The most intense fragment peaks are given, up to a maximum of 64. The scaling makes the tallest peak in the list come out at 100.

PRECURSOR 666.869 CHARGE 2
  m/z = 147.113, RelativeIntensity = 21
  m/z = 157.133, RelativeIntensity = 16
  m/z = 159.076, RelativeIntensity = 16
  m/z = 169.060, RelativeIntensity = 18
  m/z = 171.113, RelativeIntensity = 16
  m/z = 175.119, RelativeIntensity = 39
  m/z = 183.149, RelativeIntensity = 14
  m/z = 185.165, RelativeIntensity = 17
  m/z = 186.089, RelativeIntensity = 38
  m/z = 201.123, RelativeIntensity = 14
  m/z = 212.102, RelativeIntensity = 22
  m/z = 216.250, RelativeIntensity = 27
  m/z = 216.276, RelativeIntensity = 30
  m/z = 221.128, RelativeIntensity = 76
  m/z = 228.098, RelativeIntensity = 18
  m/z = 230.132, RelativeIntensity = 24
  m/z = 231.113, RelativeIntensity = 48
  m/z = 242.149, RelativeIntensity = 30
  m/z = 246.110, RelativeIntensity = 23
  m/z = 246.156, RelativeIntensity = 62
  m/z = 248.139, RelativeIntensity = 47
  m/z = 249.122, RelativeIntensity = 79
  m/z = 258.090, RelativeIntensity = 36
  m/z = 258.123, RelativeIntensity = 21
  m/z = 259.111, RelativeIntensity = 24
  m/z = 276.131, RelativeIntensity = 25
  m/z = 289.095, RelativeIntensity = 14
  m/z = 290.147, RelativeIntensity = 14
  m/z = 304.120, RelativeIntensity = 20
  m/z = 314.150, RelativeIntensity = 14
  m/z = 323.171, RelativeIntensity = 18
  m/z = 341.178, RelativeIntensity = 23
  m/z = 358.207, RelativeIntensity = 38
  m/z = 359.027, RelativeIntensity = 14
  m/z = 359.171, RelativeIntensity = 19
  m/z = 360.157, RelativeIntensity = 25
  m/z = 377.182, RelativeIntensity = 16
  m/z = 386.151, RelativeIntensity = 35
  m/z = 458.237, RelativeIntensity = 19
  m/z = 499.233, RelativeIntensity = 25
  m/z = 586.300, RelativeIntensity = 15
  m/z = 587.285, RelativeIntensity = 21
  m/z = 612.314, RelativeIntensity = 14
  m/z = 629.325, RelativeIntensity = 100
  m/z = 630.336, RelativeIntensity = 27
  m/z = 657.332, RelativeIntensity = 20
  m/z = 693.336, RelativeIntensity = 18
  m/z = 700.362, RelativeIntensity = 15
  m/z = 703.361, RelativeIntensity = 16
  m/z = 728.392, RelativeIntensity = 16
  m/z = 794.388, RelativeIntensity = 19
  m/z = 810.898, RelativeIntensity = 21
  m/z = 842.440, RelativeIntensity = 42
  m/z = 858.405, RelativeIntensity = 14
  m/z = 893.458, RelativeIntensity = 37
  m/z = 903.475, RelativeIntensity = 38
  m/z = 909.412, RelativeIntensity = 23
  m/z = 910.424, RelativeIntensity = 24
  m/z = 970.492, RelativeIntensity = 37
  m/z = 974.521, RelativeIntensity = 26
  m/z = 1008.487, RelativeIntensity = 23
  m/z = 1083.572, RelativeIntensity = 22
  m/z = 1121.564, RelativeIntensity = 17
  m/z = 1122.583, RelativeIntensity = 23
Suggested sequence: LVQVSIC[Carbamidomethyl]SSLAR 90%
Share of listed intensity explained: 11% | Organism: Bos taurus | Neutral mass: 1331.723 Da | Order not shown by the fragments: L1-V4, S5-I6, C7-L10
Fragment matches:
  175.119 y1
  246.156 y2
  693.336 y6
  893.458 y8
  974.521 y9-H2O
  185.165 a2
Probable co-eluting peptide: QFTPC[Carbamidomethyl]QLLVDHANNPNK/3 at m/z 666.00, with y1 147.113, y3 358.207, b3 377.182, y6 657.332, y7 794.388, y8 909.412, y9 1008.487, y10 1121.564

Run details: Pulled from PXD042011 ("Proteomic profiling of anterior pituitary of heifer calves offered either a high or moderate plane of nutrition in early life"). Sample from Bos taurus. Proteolysis: trypsin. The measurements used Q Exactive HF as the mass spectrometer and HCD for fragmentation.